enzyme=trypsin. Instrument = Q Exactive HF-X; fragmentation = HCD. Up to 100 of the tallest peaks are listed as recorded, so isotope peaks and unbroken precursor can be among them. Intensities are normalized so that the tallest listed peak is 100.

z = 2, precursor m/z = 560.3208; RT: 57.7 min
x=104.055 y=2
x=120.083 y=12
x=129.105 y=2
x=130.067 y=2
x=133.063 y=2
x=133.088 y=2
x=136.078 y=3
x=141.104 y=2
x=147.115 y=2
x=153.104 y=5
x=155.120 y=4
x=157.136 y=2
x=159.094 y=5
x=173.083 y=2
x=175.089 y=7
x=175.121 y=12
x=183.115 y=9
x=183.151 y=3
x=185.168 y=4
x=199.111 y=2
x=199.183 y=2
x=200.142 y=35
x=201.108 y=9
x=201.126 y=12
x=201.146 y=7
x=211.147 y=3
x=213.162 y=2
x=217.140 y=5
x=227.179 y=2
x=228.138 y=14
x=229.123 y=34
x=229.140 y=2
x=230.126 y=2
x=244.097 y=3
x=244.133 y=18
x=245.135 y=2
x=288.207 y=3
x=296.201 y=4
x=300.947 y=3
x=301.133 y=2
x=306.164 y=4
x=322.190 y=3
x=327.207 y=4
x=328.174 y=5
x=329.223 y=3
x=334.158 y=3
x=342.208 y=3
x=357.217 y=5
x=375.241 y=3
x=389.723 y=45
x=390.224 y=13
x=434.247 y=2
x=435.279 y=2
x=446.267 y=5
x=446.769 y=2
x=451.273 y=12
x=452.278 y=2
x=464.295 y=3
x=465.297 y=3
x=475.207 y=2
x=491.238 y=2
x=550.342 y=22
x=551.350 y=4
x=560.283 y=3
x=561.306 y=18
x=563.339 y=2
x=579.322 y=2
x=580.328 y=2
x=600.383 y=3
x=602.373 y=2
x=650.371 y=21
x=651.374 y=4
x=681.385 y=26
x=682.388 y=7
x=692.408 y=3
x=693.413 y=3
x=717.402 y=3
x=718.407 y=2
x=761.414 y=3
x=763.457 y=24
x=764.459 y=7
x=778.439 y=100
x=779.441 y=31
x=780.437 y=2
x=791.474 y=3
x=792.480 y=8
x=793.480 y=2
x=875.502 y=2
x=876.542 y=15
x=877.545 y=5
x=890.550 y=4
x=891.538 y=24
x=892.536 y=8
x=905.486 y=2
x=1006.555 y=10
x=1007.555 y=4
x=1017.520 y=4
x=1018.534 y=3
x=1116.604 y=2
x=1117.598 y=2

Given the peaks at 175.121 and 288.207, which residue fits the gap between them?
It works out to 113.086, which fits leucine or isoleucine (L/I) (residue mass 113.084).

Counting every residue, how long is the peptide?
The peptide has 9 residues.

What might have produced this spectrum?
LDLPMVYIR
Confidence: confident

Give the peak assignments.
imm(M) (104.055); imm(Y) (136.078); y1 (175.121); LP-CO internal (183.151); a2 (201.126); LP internal (211.147); b2 (229.123); b2 isotope (230.126); y2 (288.207); PMV internal (328.174); b3 (342.208); y6^2+ (389.723); y6^2+ isotope (390.224); y3-NH3 (434.247); y7^2+ (446.267); y7^2+ isotope (446.769); y3 (451.273); y3 isotope (452.278); PMVY internal (491.238); y4 (550.342); y4 isotope (551.350); y5 (681.385); y5 isotope (682.388); y6-NH3 (761.414); y6 (778.439); y6 isotope (779.441); y8 (1006.555); y8 isotope (1007.555)

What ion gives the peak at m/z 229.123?
The signal at m/z 229.123 is annotated b2: the first 2 residues (LD), charge 1+.

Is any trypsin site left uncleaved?
No, none.

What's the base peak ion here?
The peak at m/z 778.439 is the ion y6, which here means the last 6 residues (PMVYIR), charge 1+.

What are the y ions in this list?
y1, y2, y3, y4, y5, y6, y7 and y8.